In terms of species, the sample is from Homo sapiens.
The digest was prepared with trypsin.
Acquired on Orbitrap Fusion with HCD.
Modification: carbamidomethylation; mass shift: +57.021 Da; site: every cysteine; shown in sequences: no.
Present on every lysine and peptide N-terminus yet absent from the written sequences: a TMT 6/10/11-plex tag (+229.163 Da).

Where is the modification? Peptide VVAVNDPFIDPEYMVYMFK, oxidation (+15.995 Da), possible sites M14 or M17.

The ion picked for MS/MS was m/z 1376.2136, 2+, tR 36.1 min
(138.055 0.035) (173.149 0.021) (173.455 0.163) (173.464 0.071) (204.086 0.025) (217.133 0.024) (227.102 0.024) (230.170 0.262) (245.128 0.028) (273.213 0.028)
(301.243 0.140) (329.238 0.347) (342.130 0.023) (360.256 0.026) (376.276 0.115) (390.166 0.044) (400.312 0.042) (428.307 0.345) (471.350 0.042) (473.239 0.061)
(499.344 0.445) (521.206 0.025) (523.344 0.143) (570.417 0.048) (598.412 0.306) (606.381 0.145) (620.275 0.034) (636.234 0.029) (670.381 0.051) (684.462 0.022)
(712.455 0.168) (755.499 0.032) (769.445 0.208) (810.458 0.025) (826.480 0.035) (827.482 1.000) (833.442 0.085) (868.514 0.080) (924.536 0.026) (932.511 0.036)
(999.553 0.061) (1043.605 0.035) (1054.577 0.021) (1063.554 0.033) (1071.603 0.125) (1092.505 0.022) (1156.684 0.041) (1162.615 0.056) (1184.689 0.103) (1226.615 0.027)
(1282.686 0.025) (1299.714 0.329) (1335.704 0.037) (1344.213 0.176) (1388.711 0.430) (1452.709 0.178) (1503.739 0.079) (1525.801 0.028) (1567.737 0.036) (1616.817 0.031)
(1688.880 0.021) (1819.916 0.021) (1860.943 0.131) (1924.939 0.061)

It sits on M17: VVAVNDPFIDPEYMVYM[Oxidation]FK. What is seen for y3 at 670.381, y4 at 833.442 and y5 at 932.511 fits M17 and does not fit M14.

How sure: 99%
Labelled peaks:
b6	827.482
b3	499.344
y9-CH4SO	1388.711
b1	329.238
b2	428.307
b10	1299.714
b4	598.412
whole tag	230.170
y4-CH4SO	769.445
y9	1452.709
p-CH4SO++	1344.213
b5	712.455
y3-CH4SO	606.381
y2	523.344
a1	301.243
y13-CH4SO	1860.943
b8	1071.603
y1	376.276
b9	1184.689
y4	833.442
y5-CH4SO	868.514
y10-CH4SO	1503.739
y13	1924.939
DPFI internal	473.239
y6-CH4SO	999.553
y7-CH4SO	1162.615
y3	670.381
a4	570.417
PEY internal	390.166
a2	400.312
a3	471.350
y10	1567.737
y5	932.511
a8	1043.605
PEYMV internal	620.275
y6	1063.554
y11-CH4SO	1616.817
b12	1525.801
PF internal	245.128
y7	1226.615
b7	924.536
b6-NH3	810.458
PEYM internal	521.206
b10-NH3	1282.686
PF-CO internal	217.133
PE internal	227.102
DPE internal	342.130
a5	684.462
b8-NH3	1054.577
b13	1688.880
b14	1819.916